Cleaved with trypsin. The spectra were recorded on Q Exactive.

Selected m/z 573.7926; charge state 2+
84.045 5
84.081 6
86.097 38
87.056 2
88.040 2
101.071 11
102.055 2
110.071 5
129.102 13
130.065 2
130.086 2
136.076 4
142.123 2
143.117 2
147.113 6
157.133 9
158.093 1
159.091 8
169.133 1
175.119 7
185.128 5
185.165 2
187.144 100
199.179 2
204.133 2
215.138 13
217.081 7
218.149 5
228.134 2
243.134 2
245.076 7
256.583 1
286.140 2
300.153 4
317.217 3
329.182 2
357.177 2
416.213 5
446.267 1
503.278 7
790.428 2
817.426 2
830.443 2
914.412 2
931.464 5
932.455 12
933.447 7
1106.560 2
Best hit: TIDGWAGEVAK (99%)
Modifications: none
Theoretical neutral mass: 1145.5717 Da
Precursor mass error: -0.9 ppm
Share of listed intensity explained: 69%
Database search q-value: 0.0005
Annotation: {"Imm-E-H2O": 84.045, "Imm-K-NH3": 84.081, "Imm-L/I": 86.097, "Imm-D": 88.040, "Imm-E": 102.055, "y1-H2O": 129.102, "y1-NH3": 130.086, "y1": 147.113, "Imm-W": 159.091, "a2": 187.144, "b2": 215.138, "y2": 218.149, "internal-IDG": 286.140, "internal-EVA": 300.153, "y3": 317.217, "internal-AGEV": 357.177, "y4": 446.267, "y5": 503.278, "y8": 817.426, "y9": 932.455}